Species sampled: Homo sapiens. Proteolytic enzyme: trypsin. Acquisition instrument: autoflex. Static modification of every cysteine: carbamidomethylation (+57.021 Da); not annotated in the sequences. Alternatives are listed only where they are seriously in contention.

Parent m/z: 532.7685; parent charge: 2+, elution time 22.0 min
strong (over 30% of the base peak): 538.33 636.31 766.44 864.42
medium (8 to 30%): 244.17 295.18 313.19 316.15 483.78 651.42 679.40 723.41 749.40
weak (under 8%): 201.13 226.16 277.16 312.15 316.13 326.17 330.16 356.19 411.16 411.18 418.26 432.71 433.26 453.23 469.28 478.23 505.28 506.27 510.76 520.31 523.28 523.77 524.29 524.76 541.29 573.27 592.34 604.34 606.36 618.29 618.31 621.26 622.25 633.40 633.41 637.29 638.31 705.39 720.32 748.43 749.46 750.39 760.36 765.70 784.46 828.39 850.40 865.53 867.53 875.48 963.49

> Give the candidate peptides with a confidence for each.
TVDLPKS(ph)PK (secure, 99%)

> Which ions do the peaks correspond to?
mz,ion
636.31,y5
864.42,y7
538.33,y5-H3PO4
766.44,y7-H3PO4
749.40,y6
313.19,y3-H3PO4
244.17,y2
483.78,p-H3PO4^2
651.42,y6-H3PO4
316.15,b3
723.41,b7-H3PO4
411.16,y3
432.71,y7^2
963.49,y8
523.77,p-H2O^2
433.26,y8-H3PO4^2
865.53,y8-H3PO4
326.17,internal-DLP
618.31,y5-H2O